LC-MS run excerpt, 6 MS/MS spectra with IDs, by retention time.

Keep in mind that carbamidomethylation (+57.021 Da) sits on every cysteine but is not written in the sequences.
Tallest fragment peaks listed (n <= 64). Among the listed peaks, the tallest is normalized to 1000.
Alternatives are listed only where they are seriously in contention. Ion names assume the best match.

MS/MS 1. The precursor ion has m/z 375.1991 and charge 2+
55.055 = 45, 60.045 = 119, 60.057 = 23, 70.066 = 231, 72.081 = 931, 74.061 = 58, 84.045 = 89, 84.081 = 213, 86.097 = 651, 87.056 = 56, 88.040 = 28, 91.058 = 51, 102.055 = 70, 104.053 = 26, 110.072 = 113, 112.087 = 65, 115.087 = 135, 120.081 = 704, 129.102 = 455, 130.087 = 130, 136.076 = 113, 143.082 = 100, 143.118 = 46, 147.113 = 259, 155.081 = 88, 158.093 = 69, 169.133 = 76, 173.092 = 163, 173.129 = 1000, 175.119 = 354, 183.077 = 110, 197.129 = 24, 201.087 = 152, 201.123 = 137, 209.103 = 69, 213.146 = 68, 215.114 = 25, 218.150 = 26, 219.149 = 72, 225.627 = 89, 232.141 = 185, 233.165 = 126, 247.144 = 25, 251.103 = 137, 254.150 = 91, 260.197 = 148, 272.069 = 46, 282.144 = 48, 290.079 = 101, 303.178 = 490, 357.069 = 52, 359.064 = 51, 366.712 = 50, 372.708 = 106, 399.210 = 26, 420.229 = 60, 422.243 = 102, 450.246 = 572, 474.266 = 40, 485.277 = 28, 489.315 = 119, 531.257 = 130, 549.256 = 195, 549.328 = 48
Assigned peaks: 72.08: V immonium, 84.05: E-H2O immonium, 102.06: a1, 112.09: R-NH3 immonium, 120.08: F immonium, 158.09: y1-NH3, 173.09: a2, 175.12: y1, 183.08: b2-H2O, 201.09: b2, 215.11: y2-NH3, 225.63: y4²⁺, 232.14: y2, 282.14: b3-H2O, 303.18: y3, 450.25: y4
Candidate sequences:
1. EAVFAGR [95%]
Mods: none
Monoisotopic mass: 748.3868 Da
Species: Pseudomonas aeruginosa
Stretches of unproven order: E1-A2

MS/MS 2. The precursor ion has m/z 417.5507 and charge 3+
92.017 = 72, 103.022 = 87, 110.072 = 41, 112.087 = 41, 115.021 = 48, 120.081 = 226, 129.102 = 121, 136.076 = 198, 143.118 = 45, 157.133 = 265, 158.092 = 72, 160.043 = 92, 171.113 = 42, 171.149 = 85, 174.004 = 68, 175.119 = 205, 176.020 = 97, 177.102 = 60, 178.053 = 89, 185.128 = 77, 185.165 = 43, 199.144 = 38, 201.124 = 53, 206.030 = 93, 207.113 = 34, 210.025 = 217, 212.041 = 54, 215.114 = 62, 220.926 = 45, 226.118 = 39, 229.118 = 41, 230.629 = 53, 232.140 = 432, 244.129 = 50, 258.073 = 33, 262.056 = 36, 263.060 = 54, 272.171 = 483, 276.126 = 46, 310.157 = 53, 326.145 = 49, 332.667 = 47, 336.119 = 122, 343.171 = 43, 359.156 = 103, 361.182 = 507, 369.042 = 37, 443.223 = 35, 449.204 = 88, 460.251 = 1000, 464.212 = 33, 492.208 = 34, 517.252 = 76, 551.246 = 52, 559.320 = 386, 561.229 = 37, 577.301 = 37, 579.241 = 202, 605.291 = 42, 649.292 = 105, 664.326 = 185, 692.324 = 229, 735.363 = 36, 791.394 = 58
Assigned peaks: 112.09: R-NH3 immonium, 136.08: Y immonium, 158.09: y1-NH3, 171.15: int(VV-CO), 175.12: y1, 199.14: int(VV), 201.12: int(VE-CO), 215.11: y2-NH3, 226.12: b2-H2O, 229.12: int(VE), 230.63: y4²⁺, 232.14: y2, 244.13: b2, 336.12: int(DGY), 343.17: y3-H2O, 359.16: b3, 361.18: y3, 443.22: y4-NH3, 449.20: int(DGYL), 460.25: y4, 464.21: int(KDGY), 551.25: a5, 559.32: y5, 561.23: b5-H2O, 579.24: b5, 664.33: a6, 692.32: b6, 791.39: b7
Candidate sequences:
1. DKDGYLVVEGR [98%]
Mods: none
Monoisotopic mass: 1249.6303 Da
Species: Pseudomonas aeruginosa
Stretches of unproven order: D1-K2, G4-Y5

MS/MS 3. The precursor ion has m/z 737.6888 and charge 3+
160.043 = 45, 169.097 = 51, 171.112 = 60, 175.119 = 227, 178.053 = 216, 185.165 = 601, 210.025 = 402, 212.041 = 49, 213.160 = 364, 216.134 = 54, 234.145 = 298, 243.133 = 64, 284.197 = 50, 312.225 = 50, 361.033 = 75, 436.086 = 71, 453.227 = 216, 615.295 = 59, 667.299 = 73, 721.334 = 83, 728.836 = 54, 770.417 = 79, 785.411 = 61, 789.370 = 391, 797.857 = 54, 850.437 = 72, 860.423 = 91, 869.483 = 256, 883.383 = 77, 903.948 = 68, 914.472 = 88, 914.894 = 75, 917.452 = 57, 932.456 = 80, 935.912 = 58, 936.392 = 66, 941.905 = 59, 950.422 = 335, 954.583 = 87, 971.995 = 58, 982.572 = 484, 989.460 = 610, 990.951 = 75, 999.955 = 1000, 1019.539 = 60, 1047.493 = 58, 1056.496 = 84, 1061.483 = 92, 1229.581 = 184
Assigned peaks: 171.11: int(VA), 185.17: a2, 213.16: b2, 216.13: y2-H2O, 234.15: y2, 284.20: int(IVA), 312.23: b3, 914.89: y16²⁺, 941.91: y17-NH3²⁺, 950.42: y17²⁺, 989.46: b18²⁺, 990.95: y18-H2O²⁺, 999.96: y18²⁺, 1047.49: y19-H2O²⁺, 1056.50: y19²⁺
Candidate sequences:
1. VIVAEAYRESEETRGDGDSK [90%]
Mods: none
Monoisotopic mass: 2210.0451 Da
Species: Pseudomonas aeruginosa
Stretches of unproven order: E5-D18, S19-K20
Likely interfering peptide: GSQVRLEVIPASNAPNDQTSK, 3+, precursor 737.72. Ions: 770.42: b7, 789.37: y7, 869.48: b8, 982.57: b9, 1061.48: y10, 1229.58: y12

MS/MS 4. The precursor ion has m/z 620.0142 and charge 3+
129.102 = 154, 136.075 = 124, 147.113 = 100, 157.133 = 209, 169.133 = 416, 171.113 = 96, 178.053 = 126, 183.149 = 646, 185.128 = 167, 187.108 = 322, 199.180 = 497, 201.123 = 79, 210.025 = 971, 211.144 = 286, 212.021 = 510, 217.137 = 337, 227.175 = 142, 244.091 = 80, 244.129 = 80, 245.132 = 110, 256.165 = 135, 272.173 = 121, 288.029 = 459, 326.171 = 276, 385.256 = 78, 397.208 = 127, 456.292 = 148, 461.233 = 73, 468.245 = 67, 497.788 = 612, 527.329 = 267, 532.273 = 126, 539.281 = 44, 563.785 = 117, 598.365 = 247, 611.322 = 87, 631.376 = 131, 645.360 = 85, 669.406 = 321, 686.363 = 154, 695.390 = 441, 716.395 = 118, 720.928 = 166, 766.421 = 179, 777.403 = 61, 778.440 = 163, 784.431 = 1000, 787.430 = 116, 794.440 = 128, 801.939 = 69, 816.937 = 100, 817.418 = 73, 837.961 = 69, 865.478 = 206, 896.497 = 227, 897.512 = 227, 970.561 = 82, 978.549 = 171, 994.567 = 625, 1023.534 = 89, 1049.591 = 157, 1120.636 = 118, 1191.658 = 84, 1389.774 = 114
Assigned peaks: 157.13: a2, 185.13: b2, 256.17: b3, 766.42: y16²⁺, 778.44: b17²⁺, 801.94: y17²⁺, 1023.53: y11
Candidate sequences:
1. ALAAPVQALGHGGDALLGAR [90%]
Mods: none
Monoisotopic mass: 1857.0221 Da
Species: Pseudomonas aeruginosa
Stretches of unproven order: A1-L2, P5-L9, G10-L17, G18-R20
Likely interfering peptide: IINEPTAAALAYGLDKAK, 3+, precursor 620.35. Ions: 147.11: y1, 227.18: b2, 631.38: y6, 794.44: y7, 865.48: y8, 1120.64: y11, 1389.77: y14

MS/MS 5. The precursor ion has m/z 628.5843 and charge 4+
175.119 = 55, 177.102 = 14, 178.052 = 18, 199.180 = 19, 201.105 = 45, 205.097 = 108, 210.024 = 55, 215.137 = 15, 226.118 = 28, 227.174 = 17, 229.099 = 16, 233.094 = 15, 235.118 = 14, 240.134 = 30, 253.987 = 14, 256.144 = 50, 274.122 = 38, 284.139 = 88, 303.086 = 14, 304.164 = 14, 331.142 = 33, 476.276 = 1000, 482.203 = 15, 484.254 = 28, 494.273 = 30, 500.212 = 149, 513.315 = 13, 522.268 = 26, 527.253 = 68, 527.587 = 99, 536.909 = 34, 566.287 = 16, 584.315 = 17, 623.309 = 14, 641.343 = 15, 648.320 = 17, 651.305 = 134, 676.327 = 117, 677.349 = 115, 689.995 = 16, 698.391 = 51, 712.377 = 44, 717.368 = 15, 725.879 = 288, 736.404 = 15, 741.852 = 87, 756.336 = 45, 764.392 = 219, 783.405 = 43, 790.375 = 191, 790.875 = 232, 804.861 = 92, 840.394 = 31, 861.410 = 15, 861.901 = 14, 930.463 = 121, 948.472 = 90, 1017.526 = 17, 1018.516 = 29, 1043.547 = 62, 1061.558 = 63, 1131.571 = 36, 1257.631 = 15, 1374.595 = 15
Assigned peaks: 175.12: y1, 226.12: int(PGA), 256.14: int(PW-CO), 284.14: int(PW), 476.28: y9²⁺, 484.25: y13³⁺, 494.27: a5, 500.21: int(PWTD), 522.27: b5, 584.32: y11²⁺, 623.31: a6, 651.31: b6, 677.35: y12²⁺, 698.39: y7, 717.37: y13-NH3²⁺, 725.88: y13²⁺, 764.39: b7, 930.46: b9-H2O, 948.47: b9, 1043.55: b10-H2O, 1061.56: b10
Candidate sequences:
1. AAIEHELPSLPWTDPRPGAQVAR [90%]
Mods: none
Monoisotopic mass: 2510.3030 Da
Species: Pseudomonas aeruginosa
Stretches of unproven order: A1-H5, P8-S9, T13-D14, P15-R16, P17-A22

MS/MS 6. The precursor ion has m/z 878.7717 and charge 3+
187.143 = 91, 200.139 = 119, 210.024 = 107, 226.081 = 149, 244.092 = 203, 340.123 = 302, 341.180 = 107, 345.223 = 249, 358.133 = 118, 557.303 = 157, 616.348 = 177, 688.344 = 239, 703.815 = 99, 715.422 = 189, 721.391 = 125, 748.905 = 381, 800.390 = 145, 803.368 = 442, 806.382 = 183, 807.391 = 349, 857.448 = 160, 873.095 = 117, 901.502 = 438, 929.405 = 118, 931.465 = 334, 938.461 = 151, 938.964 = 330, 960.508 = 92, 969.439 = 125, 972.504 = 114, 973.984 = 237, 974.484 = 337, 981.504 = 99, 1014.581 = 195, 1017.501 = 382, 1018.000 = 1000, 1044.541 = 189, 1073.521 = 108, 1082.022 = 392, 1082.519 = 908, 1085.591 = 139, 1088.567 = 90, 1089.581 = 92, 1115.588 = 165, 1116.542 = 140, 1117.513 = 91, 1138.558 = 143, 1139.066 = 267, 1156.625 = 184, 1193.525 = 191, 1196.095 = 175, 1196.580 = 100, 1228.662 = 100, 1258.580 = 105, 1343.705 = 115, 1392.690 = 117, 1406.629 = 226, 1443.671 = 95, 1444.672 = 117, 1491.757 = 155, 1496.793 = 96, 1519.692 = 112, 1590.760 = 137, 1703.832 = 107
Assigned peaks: 345.22: y3, 557.30: y5, 688.34: y6, 703.82: b13²⁺, 721.39: y14²⁺, 803.37: y7, 873.10: prec-NH3³⁺, 931.47: y8, 973.98: b18²⁺, 974.48: b18²⁺ isotope, 1044.54: y9, 1115.59: y10, 1193.53: b10, 1228.66: y11, 1406.63: b13, 1519.69: b14, 1590.76: b15, 1703.83: b16
Candidate sequences:
1. YMDAQRGELEVGGLALKDMPDAVR [90%]
Mods: none
Monoisotopic mass: 2633.2942 Da
Species: Pseudomonas aeruginosa
Stretches of unproven order: Y1-E10, V11-G13, P20-D21, A22-R24

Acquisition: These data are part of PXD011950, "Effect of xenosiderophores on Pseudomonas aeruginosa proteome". The sample comes from Pseudomonas aeruginosa PAO1. Conditions of this sample: strain: PAO1; material: cell lysate; medium: iron-starvation medium. The proteins had been digested by trypsin. The instrument was Q Exactive.